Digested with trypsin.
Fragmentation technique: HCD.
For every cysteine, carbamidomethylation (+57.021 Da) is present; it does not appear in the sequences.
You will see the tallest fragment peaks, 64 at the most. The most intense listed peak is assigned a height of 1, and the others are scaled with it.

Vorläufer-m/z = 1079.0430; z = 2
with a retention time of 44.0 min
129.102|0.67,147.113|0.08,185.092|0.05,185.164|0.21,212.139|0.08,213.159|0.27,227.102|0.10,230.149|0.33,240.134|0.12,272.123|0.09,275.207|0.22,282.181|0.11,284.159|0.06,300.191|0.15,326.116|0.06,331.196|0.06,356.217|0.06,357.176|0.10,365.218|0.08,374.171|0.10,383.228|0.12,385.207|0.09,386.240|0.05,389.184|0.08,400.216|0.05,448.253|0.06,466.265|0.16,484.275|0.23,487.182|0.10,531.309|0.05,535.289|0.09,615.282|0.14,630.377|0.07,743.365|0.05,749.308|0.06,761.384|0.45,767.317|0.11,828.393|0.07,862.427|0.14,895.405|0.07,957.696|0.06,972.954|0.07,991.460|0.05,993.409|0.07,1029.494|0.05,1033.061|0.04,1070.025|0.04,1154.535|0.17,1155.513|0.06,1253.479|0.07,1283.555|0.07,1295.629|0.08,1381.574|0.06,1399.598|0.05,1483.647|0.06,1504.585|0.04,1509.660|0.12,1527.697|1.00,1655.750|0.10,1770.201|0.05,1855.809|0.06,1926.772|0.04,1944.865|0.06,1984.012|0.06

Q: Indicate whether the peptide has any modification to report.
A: No, none to report.

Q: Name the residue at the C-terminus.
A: Lysine (K).

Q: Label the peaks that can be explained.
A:
147.113: y1 +K
275.207: y2 +K
535.289: y4 +ME
761.384: y6 +PE
862.427: y7 +T
991.460: y8 +E
1154.535: y9 +Y
1527.697: y12 +PFE
828.393: y13 2+ +K
972.954: y16 2+ +STT
1029.494: y17 2+ +L
213.159: b2 +VL
300.191: b3 +S
630.377: b6 +TTK
1295.629: b11
129.102: y1-H2O
386.240: y3-H2O
743.365: y6-H2O
282.181: b3-H2O
383.228: b4-H2O
484.275: b5-H2O
185.164: a2
1070.025: precursor-H2O 2+
212.139: internal-TK-H2O
227.102: internal-PE
230.149: internal-TK
331.196: internal-TTK
374.171: internal-PFE
389.184: internal-MEK
487.182: internal-PEME
615.282: internal-PEMEK
767.317: internal-PFEYET

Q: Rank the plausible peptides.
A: VLSTTKPFEYETPEMEKK
Conf.: confident, 99%